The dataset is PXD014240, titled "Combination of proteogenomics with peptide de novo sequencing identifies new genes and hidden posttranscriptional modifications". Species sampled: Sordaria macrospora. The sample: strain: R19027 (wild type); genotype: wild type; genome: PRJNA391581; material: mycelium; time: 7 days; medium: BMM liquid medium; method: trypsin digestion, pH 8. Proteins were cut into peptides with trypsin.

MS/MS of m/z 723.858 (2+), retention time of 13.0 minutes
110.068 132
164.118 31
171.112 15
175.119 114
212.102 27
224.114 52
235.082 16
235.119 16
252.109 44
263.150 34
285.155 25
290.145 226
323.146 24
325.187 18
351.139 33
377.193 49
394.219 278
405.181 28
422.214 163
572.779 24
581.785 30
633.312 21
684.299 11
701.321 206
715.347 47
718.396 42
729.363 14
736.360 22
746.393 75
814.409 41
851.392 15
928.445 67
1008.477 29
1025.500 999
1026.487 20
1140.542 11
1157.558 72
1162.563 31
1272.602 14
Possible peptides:
#1 VANHPNLPQADDR, 99%
Elemental formula: C60H95N21O21 | Theoretical neutral mass: 1445.7011 Da | Bonds covered: 8 of 12 | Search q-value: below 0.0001 | Species: Sordaria macrospora | Stretches of unproven order: V1-A2, P8-D11
Identified fragments:
171.11  b2
175.12  y1
212.10  int PN
224.11  int NH-28
235.12  int HP
252.11  int NH
285.16  b3
290.15  y2
323.15  int ANH
325.19  int PNL
394.22  a4
422.21  b4
572.78  y10-18^2+
581.79  y10^2+
633.31  b6
684.30  y6-17
701.32  y6
715.35  precursor-17^2+
718.40  a7
729.36  b7-17
746.39  b7
814.41  y7
928.45  y8
1008.48  y9-17
1025.50  y9
1140.54  b11-17
1157.56  b11
1162.56  y10
1272.60  b12